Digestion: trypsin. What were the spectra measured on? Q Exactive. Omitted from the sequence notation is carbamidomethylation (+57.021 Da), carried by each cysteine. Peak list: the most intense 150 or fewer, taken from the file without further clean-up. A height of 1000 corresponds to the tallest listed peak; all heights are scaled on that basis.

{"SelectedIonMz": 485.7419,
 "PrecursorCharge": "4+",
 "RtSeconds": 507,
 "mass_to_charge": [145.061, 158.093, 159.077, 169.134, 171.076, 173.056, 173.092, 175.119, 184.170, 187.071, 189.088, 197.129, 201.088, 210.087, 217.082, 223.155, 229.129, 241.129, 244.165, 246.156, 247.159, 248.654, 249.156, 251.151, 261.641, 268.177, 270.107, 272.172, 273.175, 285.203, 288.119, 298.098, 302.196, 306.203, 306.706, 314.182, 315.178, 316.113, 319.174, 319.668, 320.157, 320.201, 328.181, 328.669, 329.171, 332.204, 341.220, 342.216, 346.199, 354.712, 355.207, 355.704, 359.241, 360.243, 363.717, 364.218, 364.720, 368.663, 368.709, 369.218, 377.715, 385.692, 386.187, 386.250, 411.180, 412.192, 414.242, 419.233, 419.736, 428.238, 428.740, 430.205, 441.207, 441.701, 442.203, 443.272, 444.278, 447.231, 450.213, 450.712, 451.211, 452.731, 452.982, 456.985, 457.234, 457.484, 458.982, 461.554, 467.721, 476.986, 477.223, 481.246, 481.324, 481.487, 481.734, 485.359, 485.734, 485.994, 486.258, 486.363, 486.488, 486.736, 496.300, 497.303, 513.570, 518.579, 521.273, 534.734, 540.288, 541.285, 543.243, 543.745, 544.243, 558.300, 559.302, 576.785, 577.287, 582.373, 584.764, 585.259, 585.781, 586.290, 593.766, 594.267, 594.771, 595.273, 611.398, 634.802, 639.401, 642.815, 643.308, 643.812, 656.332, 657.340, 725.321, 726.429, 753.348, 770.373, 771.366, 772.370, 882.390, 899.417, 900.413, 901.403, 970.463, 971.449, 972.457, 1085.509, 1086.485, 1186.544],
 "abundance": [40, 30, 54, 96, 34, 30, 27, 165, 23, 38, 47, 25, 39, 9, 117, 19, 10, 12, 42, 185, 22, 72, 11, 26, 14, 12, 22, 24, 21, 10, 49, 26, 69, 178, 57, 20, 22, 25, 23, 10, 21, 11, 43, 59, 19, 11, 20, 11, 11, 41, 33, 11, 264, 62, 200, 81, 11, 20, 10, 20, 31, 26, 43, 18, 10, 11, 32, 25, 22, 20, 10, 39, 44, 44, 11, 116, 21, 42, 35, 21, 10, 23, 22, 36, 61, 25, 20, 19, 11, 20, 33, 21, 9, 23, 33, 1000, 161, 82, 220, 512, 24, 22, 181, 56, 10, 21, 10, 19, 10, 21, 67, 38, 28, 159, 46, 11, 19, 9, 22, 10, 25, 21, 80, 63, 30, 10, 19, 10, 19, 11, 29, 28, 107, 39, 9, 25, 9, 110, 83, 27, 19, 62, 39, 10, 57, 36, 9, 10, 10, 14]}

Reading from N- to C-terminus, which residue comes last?
That is arginine (R).

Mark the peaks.
175.12 -> y1, 246.16 -> y2, 359.24 -> y3, 496.30 -> y4, 248.65 -> y4++, 656.33 -> y5, 328.67 -> y5++, 770.37 -> y6, 385.69 -> y6++, 899.42 -> y7, 450.21 -> y7++, 970.46 -> y8, 543.24 -> y9++, 593.77 -> y10++, 643.31 -> y11++, 461.55 -> y12+++, 456.99 -> y16++++, 173.06 -> b2, 430.21 -> b4, 558.30 -> b5, 328.18 -> b6++, 377.72 -> b7++, 428.24 -> b8++, 521.27 -> b10++, 642.82 -> b12++, 158.09 -> y1-NH3, 229.13 -> y2-NH3, 342.22 -> y3-NH3, 320.16 -> y5-NH3++, 753.35 -> y6-NH3, 882.39 -> y7-NH3, 441.21 -> y7-H2O++, 441.70 -> y7-NH3++, 477.22 -> y8-NH3++, 534.73 -> y9-NH3++, 584.76 -> y10-H2O++, 412.19 -> b4-H2O, 540.29 -> b5-H2O, 319.17 -> b6-H2O++, 319.67 -> b6-NH3++, 368.71 -> b7-H2O++, 419.23 -> b8-H2O++, 576.79 -> b11-H2O++, 145.06 -> a2, 481.49 -> p-NH3++++, 159.08 -> int. GT, 169.13 -> int. PV-CO, 173.09 -> int. AE-CO, 187.07 -> int. DA, 189.09 -> int. TD-CO, 197.13 -> int. PV, 201.09 -> int. AE, 217.08 -> int. TD, 223.16 -> int. HL-CO, 251.15 -> int. HL, 270.11 -> int. TDA-H2O, 285.20 -> int. RK, 288.12 -> int. TDA, 298.10 -> int. CH, 315.18 -> int. GTR, 316.11 -> int. DAE, 386.25 -> int. TRK, 411.18 -> int. CHL, 443.27 -> int. GTRK, 481.32 -> int. RKPV, 247.16 -> y2 isotope, 249.16 -> y4++ isotope, 329.17 -> y5++ isotope, 360.24 -> y3 isotope, 419.74 -> b8-H2O++ isotope, 428.74 -> b8++ isotope, 442.20 -> y7-NH3++ isotope, 444.28 -> int. GTRK isotope, 450.71 -> y7++ isotope, 451.21 -> y7++ 2nd isotope, 457.23 -> y16++++ isotope, 457.48 -> y16++++ 2nd isotope, 481.73 -> p-NH3++++ isotope, 497.30 -> y4 isotope, 543.75 -> y9++ isotope, 544.24 -> y9++ 2nd isotope, 559.30 -> b5 isotope, 594.27 -> y10++ isotope, 594.77 -> y10++ 2nd isotope, 595.27 -> y10++ 3rd isotope, 643.81 -> y11++ isotope, 657.34 -> y5 isotope, 900.41 -> y7 isotope

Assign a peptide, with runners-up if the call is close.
{"DGTRKPVTDAENCHLAR": "confident"}